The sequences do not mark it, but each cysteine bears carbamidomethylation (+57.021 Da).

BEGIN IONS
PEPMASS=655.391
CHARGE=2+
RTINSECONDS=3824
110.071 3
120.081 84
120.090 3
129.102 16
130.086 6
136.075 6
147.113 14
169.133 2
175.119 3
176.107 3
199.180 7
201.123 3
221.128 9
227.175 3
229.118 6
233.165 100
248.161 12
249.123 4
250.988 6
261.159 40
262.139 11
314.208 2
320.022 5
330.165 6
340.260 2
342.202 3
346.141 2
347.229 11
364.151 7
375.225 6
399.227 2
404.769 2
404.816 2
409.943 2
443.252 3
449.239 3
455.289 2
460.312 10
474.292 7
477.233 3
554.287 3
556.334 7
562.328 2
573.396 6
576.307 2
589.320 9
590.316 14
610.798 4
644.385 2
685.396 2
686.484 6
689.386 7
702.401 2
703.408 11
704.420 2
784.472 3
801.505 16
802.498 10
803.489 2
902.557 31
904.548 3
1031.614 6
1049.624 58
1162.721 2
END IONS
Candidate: FLFTDLLLVTK, 99%
Chemical formula: C65H104N12O16 | Theoretical neutral mass: 1308.7693 Da | Cleavages seen: 9 of 10 | Protein: Pleckstrin homology domain-containing family G member 5 (PLEKHG5, O94827) | Taxon: Homo sapiens | Measured neutral mass: 1308.767 Da | Stretches of unproven order: F1-L2
Annotated peaks:
m/z 120.08: immonium F
m/z 129.10: y1-H2O
m/z 130.09: y1-NH3
m/z 147.11: y1
m/z 199.18: int(LL-CO)
m/z 201.12: int(VT)
m/z 221.13: int(FT-CO)
m/z 227.18: int(LL)
m/z 229.12: int(DL)
m/z 233.17: a2
m/z 248.16: y2
m/z 249.12: int(FT)
m/z 261.16: b2
m/z 314.21: int(LVT)
m/z 330.17: int(TDL)
m/z 340.26: int(LLL)
m/z 342.20: int(DLL)
m/z 346.14: int(FTD-H2O)
m/z 347.23: y3
m/z 364.15: int(FTD)
m/z 443.25: int(TDLL)
m/z 455.29: int(DLLL)
m/z 460.31: y4
m/z 477.23: int(LFTD)
m/z 573.40: y5
m/z 686.48: y6
m/z 801.51: y7
m/z 902.56: y8
m/z 1031.61: y9-H2O
m/z 1049.62: y9

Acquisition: Origin (species): Homo sapiens. The data were collected using HCD fragmentation.